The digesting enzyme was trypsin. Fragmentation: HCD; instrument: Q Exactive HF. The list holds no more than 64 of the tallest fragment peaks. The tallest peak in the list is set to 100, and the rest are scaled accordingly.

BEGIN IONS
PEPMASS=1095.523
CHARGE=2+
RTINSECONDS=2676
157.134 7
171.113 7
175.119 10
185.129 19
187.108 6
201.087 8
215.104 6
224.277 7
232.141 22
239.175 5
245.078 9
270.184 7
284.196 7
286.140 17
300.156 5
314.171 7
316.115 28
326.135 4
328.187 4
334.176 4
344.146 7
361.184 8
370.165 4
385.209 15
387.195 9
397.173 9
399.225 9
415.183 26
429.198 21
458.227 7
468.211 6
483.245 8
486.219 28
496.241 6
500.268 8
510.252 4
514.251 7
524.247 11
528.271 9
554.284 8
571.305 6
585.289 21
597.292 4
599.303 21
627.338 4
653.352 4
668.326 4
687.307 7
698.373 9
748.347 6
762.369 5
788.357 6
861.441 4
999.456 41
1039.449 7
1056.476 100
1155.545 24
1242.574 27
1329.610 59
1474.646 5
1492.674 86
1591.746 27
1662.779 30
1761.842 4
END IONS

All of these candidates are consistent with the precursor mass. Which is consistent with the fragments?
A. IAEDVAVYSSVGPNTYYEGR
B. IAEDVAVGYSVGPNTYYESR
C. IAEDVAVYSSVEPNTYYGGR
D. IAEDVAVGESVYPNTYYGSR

Option A.

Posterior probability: 0.99
Ion assignments:
- y1, 175.12
- y2, 232.14
- y3, 361.18
- y4, 524.25
- y5, 687.31
- y6, 788.36
- y8, 999.46
- y9, 1056.48
- y10, 1155.55
- y11, 1242.57
- y12, 1329.61
- y13, 1492.67
- y14, 1591.75
- y15, 1662.78
- y16, 1761.84
- b2, 185.13
- b3, 314.17
- b4, 429.20
- b5, 528.27
- b6, 599.30
- b7, 698.37
- b8, 861.44
- y9-17, 1039.45
- b5-18, 510.25
- a2, 157.13
- a6, 571.31
- int(VA), 171.11
- int(SV), 187.11
- int(AE), 201.09
- int(DV), 215.10
- int(ED), 245.08
- int(VAV), 270.18
- int(DVA), 286.14
- int(AED), 316.12
- int(EDV-18), 326.14
- int(AVY), 334.18
- int(EDV), 344.15
- int(DVAV), 385.21
- int(AEDV), 415.18